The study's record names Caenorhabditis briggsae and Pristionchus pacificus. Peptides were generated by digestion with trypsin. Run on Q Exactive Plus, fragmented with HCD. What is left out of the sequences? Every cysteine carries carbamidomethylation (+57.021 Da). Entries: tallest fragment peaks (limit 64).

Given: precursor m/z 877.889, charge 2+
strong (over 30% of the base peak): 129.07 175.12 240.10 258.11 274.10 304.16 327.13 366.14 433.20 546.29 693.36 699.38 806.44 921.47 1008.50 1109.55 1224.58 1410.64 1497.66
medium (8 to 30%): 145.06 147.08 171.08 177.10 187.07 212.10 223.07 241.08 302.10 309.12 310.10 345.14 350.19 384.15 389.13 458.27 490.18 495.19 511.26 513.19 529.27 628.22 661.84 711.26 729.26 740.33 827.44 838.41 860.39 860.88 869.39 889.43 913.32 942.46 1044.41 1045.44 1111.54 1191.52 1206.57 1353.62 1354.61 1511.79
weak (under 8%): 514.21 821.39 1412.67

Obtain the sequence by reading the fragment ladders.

Neutral mass 1753.763 Da (precursor m/z 877.889, 2+).

We read the y series from the C-terminus, starting from water plus a proton (19.018):
y1 175.12: +156.10 = R
y2 304.16: +129.04 = E
y3 433.20: +129.04 = E
y4 546.29: +113.09 = L/I
y5 693.36: +147.07 = F
y6 806.44: +113.08 = L/I
y7 921.47: +115.03 = D
y8 1008.50: +87.03 = S
y9 1109.55: +101.05 = T
y10 1224.58: +115.03 = D
y11 1353.62: +129.04 = E
y12 1410.64: +57.02 = G
y13 1497.66: +87.02 = S
What is left from the last y ion to MH+: 257.11 = a gap that fits A + W, or E + Q (order open)

The b series goes from the N-terminus, and its starting value is a proton (1.007):
b2 258.11: +257.10 = a gap that fits A + W, or C(+57.02) + P, or E + Q (order open)
b3 345.14: +87.03 = S

Putting the steps together: (257.10 Da)SGEDTSDLFLEER. This is not a full sequence. L = Leu or Ile.

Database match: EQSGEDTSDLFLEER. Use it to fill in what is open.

257.10: EQ, 257.101 by calculation
The peptide's calculated mass is 1753.764 Da.

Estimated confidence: confident
Peak assignments:
145.06 → internal SG
175.12 → y1
187.07 → internal GE
240.10 → b2-H2O
241.08 → b2-NH3
258.11 → b2
274.10 → internal SGE
302.10 → internal GED
304.16 → y2
327.13 → b3-H2O
345.14 → b3
384.15 → b4-H2O
389.13 → internal SGED
433.20 → y3
513.19 → b5-H2O
529.27 → y4-NH3
546.29 → y4
628.22 → b6-H2O
693.36 → y5
729.26 → b7-H2O
740.33 → y13-H2O^2+
806.44 → y6
921.47 → y7
1008.50 → y8
1044.41 → b10-H2O
1109.55 → y9
1206.57 → y10-H2O
1224.58 → y10
1353.62 → y11
1410.64 → y12
1497.66 → y13